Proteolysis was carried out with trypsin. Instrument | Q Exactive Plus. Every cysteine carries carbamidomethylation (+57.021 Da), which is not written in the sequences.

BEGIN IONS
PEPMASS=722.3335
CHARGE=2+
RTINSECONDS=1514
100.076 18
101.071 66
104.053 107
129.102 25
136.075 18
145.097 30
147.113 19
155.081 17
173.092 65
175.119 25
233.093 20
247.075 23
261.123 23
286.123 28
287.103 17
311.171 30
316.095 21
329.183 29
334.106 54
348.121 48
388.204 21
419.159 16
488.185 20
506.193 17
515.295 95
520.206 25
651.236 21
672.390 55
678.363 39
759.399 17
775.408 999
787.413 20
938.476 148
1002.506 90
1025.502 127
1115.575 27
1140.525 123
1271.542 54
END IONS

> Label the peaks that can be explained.
175.119 y1 +R | 515.295 y5 | 678.363 y6 +Y | 775.408 y7 +P | 388.204 y7²⁺ | 938.476 y8 +Y | 1025.502 y9 +S | 1140.525 y10 +D | 173.092 b2 +AT | 419.159 b4 +MD | 506.193 b5 +S | 155.081 b2-H2O | 286.123 b3-H2O | 488.185 b5-H2O | 651.236 b6-H2O | 145.097 a2 | 233.093 internal TM | 247.075 internal MD | 261.123 internal YP | 316.095 internal MDS-H2O | 334.106 internal MDS | 348.121 internal TMD | 104.053 imm M | 136.075 imm Y

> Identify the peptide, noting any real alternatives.
ATMDSYPYPTAAR - very high
Looks chimeric with: LSQLSQDPDVITK, charge 2, m/z 722.39; its peaks: 147.113 y1 | 329.183 b3 | 672.390 y6 | 787.413 y7 | 1002.506 y9